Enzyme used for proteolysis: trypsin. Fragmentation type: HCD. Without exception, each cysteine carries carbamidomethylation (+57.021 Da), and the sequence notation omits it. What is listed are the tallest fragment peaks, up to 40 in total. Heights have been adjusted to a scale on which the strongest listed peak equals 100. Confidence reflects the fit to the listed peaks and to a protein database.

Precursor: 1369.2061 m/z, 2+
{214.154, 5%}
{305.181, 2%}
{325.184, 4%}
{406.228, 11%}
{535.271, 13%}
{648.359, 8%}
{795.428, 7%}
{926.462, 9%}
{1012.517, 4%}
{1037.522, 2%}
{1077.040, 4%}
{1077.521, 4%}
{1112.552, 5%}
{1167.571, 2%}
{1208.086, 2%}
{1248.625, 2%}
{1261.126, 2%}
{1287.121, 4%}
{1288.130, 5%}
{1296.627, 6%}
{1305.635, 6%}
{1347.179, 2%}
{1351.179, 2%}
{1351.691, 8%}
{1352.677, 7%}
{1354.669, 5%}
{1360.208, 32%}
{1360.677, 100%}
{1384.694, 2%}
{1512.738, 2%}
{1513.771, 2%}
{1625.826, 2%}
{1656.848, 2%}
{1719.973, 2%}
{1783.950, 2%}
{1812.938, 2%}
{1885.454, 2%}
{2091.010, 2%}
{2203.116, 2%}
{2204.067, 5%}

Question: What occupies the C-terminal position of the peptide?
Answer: That is lysine (K).

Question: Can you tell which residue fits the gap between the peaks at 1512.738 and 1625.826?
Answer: The spacing comes out at 113.088. That corresponds to leucine or isoleucine (L/I), residue mass 113.084.

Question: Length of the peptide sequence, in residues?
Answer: The peptide has 24 residues.

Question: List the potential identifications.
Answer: QITIEEGEQRAKELSVMFIETSAK [almost certain, 99%]

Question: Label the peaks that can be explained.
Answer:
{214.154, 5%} a2
{305.181, 2%} y3
{325.184, 4%} b3-H2O
{406.228, 11%} y4
{535.271, 13%} y5
{648.359, 8%} y6
{795.428, 7%} y7
{926.462, 9%} y8
{1012.517, 4%} y18²⁺
{1037.522, 2%} ?
{1077.040, 4%} y19²⁺
{1077.521, 4%} ?
{1112.552, 5%} y10
{1167.571, 2%} b10-NH3
{1208.086, 2%} b21-H2O²⁺
{1248.625, 2%} y22²⁺
{1261.126, 2%} ?
{1287.121, 4%} b23-H2O²⁺
{1288.130, 5%} ?
{1296.627, 6%} ?
{1305.635, 6%} ?
{1347.179, 2%} ?
{1351.179, 2%} ?
{1351.691, 8%} ?
{1352.677, 7%} ?
{1354.669, 5%} y12
{1360.208, 32%} parent-H2O²⁺
{1360.677, 100%} parent-NH3²⁺
{1384.694, 2%} ?
{1512.738, 2%} b13
{1513.771, 2%} ?
{1625.826, 2%} b14
{1656.848, 2%} ?
{1719.973, 2%} ?
{1783.950, 2%} ?
{1812.938, 2%} ?
{1885.454, 2%} ?
{2091.010, 2%} ?
{2203.116, 2%} b19
{2204.067, 5%} ?

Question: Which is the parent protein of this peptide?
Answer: Ras-related protein Rab-6B (RAB6B, Q9NRW1), residues 135 to 158.